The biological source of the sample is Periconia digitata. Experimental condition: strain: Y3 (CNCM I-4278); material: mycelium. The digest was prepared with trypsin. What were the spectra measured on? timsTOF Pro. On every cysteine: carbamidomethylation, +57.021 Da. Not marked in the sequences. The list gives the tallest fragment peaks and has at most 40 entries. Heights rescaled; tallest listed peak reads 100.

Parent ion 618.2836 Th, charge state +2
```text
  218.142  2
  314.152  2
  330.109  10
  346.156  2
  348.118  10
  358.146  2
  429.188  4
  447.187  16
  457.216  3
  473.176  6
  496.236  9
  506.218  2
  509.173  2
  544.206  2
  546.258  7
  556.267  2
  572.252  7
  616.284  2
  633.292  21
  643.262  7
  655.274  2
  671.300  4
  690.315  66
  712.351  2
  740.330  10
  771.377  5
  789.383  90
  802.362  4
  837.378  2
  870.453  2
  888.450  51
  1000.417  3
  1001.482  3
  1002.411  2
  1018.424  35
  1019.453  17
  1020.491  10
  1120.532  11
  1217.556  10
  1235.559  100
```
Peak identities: y4 496.24, y5 +H 633.29, y6 +G 690.32, y7 +V 789.38, y8 +V 888.45, y10 +TM 1120.53, b3 +DTM 348.12, b4 +V 447.19, b5 +V 546.26, b7 +GH 740.33, b9 +YD 1018.42, y7-H2O 771.38, y8-H2O 870.45, y9-H2O 1001.48, b3-H2O 330.11, b9-H2O 1000.42, precursor 1235.56, int(GHY) 358.15, int(VGHY) 457.22, int(GHYD) 473.18
Match: DTMVVGHYDAK
Match probability: 0.99
Elemental formula: C53H82N14O18S; Calculated monoisotopic mass: 1234.5652 Da; Mass error: -10.2 ppm; Bonds covered: 7 of 10; Protein: GOLD domain-containing protein (PDIGIT_LOCUS11206, A0A9W4UPN1); Residues: 39-49; Stretches of unproven order: T2-M3, Y8-D9, A10-K11